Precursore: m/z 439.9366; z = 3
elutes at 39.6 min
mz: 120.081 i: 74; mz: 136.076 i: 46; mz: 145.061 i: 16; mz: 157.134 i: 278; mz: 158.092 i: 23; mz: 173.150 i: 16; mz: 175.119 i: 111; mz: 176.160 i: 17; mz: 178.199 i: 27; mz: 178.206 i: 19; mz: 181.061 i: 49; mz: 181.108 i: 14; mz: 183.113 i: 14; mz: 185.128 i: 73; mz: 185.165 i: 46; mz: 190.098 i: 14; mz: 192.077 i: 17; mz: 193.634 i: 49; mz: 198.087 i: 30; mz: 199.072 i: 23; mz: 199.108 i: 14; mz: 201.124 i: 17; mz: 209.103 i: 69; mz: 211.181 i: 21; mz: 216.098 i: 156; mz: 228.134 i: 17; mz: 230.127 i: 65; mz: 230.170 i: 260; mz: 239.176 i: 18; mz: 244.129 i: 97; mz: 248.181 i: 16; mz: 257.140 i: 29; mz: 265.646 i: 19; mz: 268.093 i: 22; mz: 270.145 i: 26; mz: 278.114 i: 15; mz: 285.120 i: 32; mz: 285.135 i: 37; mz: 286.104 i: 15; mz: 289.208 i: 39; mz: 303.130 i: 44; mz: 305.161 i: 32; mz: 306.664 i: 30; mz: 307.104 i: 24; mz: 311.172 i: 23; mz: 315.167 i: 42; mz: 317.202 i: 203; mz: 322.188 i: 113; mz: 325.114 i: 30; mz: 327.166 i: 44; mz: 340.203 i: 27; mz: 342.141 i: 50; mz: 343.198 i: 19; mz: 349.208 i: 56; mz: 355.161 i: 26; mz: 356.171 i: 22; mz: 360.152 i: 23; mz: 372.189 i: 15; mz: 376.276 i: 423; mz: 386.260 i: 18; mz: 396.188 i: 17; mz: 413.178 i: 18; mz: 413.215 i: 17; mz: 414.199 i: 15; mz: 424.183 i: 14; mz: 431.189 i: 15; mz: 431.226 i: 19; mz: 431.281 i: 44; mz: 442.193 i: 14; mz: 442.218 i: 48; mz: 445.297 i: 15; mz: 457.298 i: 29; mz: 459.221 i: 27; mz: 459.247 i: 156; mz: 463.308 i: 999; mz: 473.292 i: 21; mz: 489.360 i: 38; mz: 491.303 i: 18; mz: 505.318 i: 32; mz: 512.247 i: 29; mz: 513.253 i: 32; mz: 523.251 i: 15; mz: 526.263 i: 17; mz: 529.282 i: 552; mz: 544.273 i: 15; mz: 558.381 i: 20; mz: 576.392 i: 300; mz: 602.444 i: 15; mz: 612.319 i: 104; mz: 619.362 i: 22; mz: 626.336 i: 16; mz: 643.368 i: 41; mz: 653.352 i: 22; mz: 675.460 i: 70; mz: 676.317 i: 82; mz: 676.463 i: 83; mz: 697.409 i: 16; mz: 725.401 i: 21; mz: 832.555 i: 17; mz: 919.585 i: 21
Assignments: y1 (376.276); y2 (463.308); y3 (576.392); y4 (675.460); b2 (185.128); b6 (544.273); y2-H2O (445.297); y3-H2O (558.381); b6-H2O (526.263); a2 (157.134); SGV internal (244.129); SQS-H2O internal (285.120); SQS internal (303.130); SGVV internal (343.198); SQSG internal (360.152); QSGV internal (372.189); cleaved tag (230.170)
Ranking:
- AISQSGVVISK(tmt) (high)
PTMs: a TMT 6/10/11-plex tag on K11
Chemical formula: C55[13C]4H105N14[15N]O18
Precursor error: +1.0 ppm
Intensity explained: 43%
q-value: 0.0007
Protein match: Carboxylesterase 3A (Ces3a, Q63880)
Residues: 254-264
Taxon: Mus musculus
Observed mass: 1316.788 Da

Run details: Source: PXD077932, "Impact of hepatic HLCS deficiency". This sample is of Mus musculus origin. The sample: run type: fraction series; material: liver; genotype: Hlcs floxed; time: 24 h fasted; tmt mix: eGFP-injected control and iCre-injected Hlcs liver knockout; fraction: 13. Proteins were cut into peptides with trypsin. Note that the data were acquired on Orbitrap Fusion Lumos with HCD fragmentation.